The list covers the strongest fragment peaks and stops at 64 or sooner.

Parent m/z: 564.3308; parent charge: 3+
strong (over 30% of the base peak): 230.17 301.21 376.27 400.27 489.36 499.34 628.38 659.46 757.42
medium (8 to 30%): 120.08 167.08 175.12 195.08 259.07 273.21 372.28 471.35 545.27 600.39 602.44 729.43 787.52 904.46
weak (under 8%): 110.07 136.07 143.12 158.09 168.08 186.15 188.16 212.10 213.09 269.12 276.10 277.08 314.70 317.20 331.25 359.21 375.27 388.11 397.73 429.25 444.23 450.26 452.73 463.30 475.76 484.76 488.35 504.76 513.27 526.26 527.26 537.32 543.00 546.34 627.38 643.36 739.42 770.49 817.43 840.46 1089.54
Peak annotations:
- y1+ +K[+229.1629], 376.27
- y2+ +L, 489.36
- y3+ +L, 602.44
- y4+ +G, 659.46
- y5+ +Q, 787.52
- b1+ +[+229.1629]-A, 301.21
- b2+ +V, 400.27
- b3+ +V, 499.34
- b4+ +E, 628.38
- b5+ +E, 757.42
- b6+ +M[+15.9949], 904.46
- b8+ +QG, 1089.54
- y5-NH3+, 770.49
- b5-H2O+, 739.42
- b6-CH4SO+, 840.46
- a1+, 273.21
- a2+, 372.28
- a3+, 471.35
- a4+, 600.39
- a5+, 729.43
- p-CH4SO+++, 543.00
- internal EM[+15.9949]-H2O, 259.07
- internal M[+15.9949]Q, 276.10
- internal EM[+15.9949], 277.08
- cleaved tag, 230.17
Shortlist: {"[+229.1629]-AVVEEM[+15.9949]QGLLK[+229.1629]": "99%"}
Elemental formula: C69[13C]8H133N15[15N]2O22S
Calculated mass: 1689.9741 Da
Matched intensity: 79%
Backbone bonds with an ion: 10 of 10
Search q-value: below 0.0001
From protein: Transducin beta-like protein 2 (Tbl2, A6J0E6)
Protein positions: 402-412

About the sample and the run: The study covers Mus musculus and Rattus norvegicus. The peptides result from digestion with trypsin. Spectra were acquired on Q Exactive HF.